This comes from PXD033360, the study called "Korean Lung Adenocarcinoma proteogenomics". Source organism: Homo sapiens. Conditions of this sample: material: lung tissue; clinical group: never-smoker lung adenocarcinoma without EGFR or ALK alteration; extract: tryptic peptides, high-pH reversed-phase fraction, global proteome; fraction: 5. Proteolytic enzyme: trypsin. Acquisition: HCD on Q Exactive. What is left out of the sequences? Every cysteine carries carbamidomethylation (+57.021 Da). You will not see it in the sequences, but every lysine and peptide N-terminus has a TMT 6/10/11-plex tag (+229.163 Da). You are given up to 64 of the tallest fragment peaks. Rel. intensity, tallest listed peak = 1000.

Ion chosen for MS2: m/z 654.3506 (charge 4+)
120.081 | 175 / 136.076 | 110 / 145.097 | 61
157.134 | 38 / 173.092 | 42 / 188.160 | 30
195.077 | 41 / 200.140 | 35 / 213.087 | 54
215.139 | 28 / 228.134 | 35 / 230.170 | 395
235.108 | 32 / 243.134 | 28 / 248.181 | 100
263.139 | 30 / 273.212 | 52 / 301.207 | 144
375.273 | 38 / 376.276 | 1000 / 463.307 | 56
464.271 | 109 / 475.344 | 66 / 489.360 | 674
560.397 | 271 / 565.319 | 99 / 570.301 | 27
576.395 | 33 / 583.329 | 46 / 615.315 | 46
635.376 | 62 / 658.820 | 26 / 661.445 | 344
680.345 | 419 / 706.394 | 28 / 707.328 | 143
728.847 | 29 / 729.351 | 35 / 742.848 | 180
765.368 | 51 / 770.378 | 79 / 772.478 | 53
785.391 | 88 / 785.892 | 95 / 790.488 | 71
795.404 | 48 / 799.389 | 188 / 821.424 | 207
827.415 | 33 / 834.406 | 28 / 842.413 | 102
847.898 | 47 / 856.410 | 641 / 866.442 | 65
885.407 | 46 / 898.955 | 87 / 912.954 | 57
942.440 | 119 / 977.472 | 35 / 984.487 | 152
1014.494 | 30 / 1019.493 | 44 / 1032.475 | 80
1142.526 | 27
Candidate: AYTN(deam)FDAERDALNIETAIK
Certainty: near certain, 99%
Molecular formula: C110[13C]8H186N26[15N]2O38
Theoretical neutral mass: 2613.3692 Da
Bond coverage: 16 of 18
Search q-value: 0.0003
Stretches of unproven order: A7-E8, R9-D10
Fragment assignments: 120.081 -> Imm-F; 136.076 -> Imm-Y; 145.097 -> TA-CO internal; 173.092 -> TA internal; 200.140 -> LN-CO internal; 215.139 -> IE-CO internal; 228.134 -> LN internal; 230.170 -> tag ion; 243.134 -> IE internal; 273.212 -> a1; 301.207 -> b1; 376.276 -> y1; 464.271 -> b2; 489.360 -> y2; 560.397 -> y3; 565.319 -> b3; 661.445 -> y4; 680.345 -> b4; 707.328 -> b10²⁺; 742.848 -> b11²⁺; 772.478 -> y5-H2O; 790.488 -> y5; 799.389 -> b12²⁺; 827.415 -> b5; 847.898 -> b13-NH3²⁺; 856.410 -> b13²⁺; 912.954 -> b14²⁺; 942.440 -> b6; 977.472 -> b15²⁺; 1019.493 -> b16-NH3²⁺; 1142.526 -> b8